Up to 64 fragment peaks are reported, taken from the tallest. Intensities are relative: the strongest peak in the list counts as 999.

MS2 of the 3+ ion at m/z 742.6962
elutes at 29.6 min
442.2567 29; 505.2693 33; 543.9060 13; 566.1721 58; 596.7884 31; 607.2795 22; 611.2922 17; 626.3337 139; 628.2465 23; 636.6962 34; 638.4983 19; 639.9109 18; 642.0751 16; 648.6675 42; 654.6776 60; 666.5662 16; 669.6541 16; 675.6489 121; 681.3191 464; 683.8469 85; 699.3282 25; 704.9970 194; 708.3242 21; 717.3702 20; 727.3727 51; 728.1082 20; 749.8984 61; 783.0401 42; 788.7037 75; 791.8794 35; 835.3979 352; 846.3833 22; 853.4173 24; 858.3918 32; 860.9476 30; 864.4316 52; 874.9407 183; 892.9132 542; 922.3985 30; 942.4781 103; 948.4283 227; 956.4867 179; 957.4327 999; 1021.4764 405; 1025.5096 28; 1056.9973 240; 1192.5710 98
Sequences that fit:
1) IAKEDSTDDIERELYIC(cam)R (0.99)
Elemental formula: C93H152N26O35S
Calculated monoisotopic mass: 2225.0634 Da
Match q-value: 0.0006
Neutral mass: 2225.067 Da
Stretches of unproven order: T7-D8, I10-E11, E13-L14, Y15-R18
Ion assignments: 957.43 -> y15++ | 892.91 -> y14++ | 681.32 -> y16+++ | 1021.48 -> y16++ | 835.40 -> y13++ | 1057.00 -> y17++ | 948.43 -> y15-H2O++ | 705.00 -> y17+++ | 626.33 -> y9++ | 683.85 -> y10++ | 727.37 -> b7-H2O | 791.88 -> y12++ | 505.27 -> y7++ | 853.42 -> y6 | 611.29 -> y4

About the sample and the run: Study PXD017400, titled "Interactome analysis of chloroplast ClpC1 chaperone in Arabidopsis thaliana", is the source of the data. The sample was sourced from Arabidopsis thaliana. Sample details: material: rosette leaf, StrepTactin affinity eluate. Protease: trypsin. Analysis was carried out on Q Exactive.